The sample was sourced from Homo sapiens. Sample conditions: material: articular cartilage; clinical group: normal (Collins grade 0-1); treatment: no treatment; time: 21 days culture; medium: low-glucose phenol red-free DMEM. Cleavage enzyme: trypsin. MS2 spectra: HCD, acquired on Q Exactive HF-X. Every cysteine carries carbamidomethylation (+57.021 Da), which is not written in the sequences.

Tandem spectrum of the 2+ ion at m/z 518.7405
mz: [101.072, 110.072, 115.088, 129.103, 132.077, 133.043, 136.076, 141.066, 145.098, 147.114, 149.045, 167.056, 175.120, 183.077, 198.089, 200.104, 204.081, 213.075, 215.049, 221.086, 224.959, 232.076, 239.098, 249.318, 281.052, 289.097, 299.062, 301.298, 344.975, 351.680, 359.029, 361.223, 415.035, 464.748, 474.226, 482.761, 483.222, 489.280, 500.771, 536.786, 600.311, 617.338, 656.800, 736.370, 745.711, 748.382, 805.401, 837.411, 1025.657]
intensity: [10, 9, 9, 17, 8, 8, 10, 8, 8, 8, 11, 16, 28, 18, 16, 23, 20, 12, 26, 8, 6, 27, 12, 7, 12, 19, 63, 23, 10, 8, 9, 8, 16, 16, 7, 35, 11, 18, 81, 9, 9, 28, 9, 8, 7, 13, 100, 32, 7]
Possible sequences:
- ACGMQQSVR 99%
PTMs: only the fixed ones
Formula: C39H69N15O14S2
Mass error: +7.2 ppm
Bonds covered: 7 of 8
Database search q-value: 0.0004
Protein: Cartilage oligomeric matrix protein (COMP, P49747)
Protein positions: 71-79
Organism: Homo sapiens
Measured neutral mass: 1035.466 Da
Stretches of unproven order: S7-V8
Ions assigned: 175.120 -> y1+; 361.223 -> y3+; 489.280 -> y4+; 617.338 -> y5+; 748.382 -> y6+; 805.401 -> y7+; 483.222 -> y8++; 232.076 -> b2+; 289.097 -> b3+; 600.311 -> y5-NH3+; 204.081 -> a2+; 101.072 -> immonium Q; 133.043 -> immonium C(cam)